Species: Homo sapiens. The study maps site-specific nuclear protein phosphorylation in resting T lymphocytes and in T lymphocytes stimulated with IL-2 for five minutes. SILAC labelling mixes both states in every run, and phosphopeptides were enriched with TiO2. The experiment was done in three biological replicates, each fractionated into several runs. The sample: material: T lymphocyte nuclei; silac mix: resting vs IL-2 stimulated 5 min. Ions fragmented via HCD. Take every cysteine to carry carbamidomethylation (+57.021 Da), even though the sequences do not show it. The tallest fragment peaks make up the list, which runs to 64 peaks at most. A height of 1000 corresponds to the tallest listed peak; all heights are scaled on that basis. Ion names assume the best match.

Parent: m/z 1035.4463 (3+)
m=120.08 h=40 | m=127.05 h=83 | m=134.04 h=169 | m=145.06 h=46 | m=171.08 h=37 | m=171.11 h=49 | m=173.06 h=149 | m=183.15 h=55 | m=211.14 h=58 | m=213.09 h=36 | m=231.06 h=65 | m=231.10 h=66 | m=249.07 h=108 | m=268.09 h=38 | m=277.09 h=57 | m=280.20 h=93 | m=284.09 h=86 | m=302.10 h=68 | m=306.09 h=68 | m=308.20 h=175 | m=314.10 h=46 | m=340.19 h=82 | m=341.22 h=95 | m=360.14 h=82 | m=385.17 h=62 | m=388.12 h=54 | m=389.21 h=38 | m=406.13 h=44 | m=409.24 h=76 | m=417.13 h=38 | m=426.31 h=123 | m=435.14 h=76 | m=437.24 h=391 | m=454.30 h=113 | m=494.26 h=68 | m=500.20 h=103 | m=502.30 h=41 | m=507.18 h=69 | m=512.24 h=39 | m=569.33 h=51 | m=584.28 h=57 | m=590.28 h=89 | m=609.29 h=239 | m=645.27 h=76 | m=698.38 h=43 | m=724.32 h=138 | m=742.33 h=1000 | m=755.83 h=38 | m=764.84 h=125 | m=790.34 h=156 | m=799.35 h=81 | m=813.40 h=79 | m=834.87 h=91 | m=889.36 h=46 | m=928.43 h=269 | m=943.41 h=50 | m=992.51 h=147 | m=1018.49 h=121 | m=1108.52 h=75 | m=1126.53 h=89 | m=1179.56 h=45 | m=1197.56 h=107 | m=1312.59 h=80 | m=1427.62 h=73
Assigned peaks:
m/z 134.04: y1
m/z 145.06: GD-CO internal
m/z 171.11: b2
m/z 173.06: GD internal
m/z 183.15: PL-CO internal
m/z 211.14: PL internal
m/z 213.09: DP internal
m/z 231.06: y2-H2O
m/z 231.10: TE internal
m/z 249.07: y2
m/z 277.09: EM[Oxidation] internal
m/z 302.10: ADD internal
m/z 306.09: y3
m/z 308.20: PPL internal
m/z 340.19: PLE internal
m/z 341.22: b4
m/z 360.14: TEE internal
m/z 385.17: DPTA internal
m/z 388.12: EEM[Oxidation]-H2O internal
m/z 406.13: EEM[Oxidation] internal
m/z 417.13: y4-H2O
m/z 426.31: a5
m/z 435.14: y4
m/z 437.24: PPLE internal
m/z 454.30: b5
m/z 494.26: PPLEG internal
m/z 500.20: PTADD internal
m/z 507.18: TEEM[Oxidation] internal
m/z 512.24: PLEGD internal
m/z 569.33: b6
m/z 609.29: PPLEGD internal
m/z 645.27: y6
m/z 698.38: b7
m/z 724.32: y7-H2O
m/z 742.33: y7
m/z 813.40: b8
m/z 889.36: y8
m/z 928.43: b9
m/z 1108.52: b11-H2O
m/z 1126.53: b11
m/z 1179.56: b12-H2O
m/z 1197.56: b12
m/z 1312.59: b13
m/z 1427.62: b14
Peptide matches:
1. LGLGIDEDDPTADDTSAAVTEEM[Oxidation]PPLEGDD - 99%
PTMs: oxidation on M23; Precursor mass error: -0.5 ppm; Backbone bonds with an ion: 18 of 29; From protein: Heat shock protein HSP 90-alpha (HSP90AA1, P07900); Location: 694-723; Species: Homo sapiens; Neutral mass: 3103.317 Da; Stretches of unproven order: L1-G2, L3-G4, P10-T11, T15-E22, P25-L26